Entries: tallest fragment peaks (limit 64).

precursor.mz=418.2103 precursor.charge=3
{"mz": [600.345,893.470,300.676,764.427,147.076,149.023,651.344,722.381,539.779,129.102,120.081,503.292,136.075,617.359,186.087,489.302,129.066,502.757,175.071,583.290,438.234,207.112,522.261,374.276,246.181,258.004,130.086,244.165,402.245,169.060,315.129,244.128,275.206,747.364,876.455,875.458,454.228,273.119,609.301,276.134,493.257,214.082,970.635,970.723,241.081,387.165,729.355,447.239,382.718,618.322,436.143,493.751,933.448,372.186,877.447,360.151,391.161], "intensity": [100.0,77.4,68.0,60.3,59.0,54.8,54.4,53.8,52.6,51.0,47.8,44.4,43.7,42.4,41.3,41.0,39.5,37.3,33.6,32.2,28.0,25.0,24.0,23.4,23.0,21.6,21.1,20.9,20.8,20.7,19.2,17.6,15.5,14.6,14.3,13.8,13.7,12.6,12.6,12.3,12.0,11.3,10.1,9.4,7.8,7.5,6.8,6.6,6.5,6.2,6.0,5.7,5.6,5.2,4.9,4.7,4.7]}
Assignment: SSGQEFQDKVK (very high)
Modifications: none
Precursor error: -0.4 ppm
Intensity explained: 52%
Bond coverage: 8 of 10
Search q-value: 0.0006
Protein: histidine--tRNA ligase (SS50377_13094, V6LQI7)
Protein's organism: Spironucleus salmonicida
Assignments:
893.470: y7
764.427: y6
147.076: a2
539.779: y9 2+
129.102: y1-H2O
120.081: Imm-F
617.359: y5
186.087: int(GQ)
489.302: y4
502.757: y8-NH3 2+
175.071: b2
583.290: y10 2+
438.234: y7-H2O 2+
374.276: y3
246.181: y2
130.086: y1-NH3
315.129: int(GQE)
244.128: int(DK)
876.455: y7-H2O M+1
875.458: y7-H2O
273.119: int(SGQ)
276.134: int(FQ)
214.082: b3-H2O
447.239: y7 2+
382.718: y6 2+
372.186: int(QDK)
360.151: b4
391.161: int(FQD)

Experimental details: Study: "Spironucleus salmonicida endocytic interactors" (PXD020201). The sample was taken from Spironucleus salmonicida. Experimental condition: extract: native anti-HA co-immunoprecipitation eluate. Proteolysis: trypsin. Instrument = Orbitrap Fusion Lumos.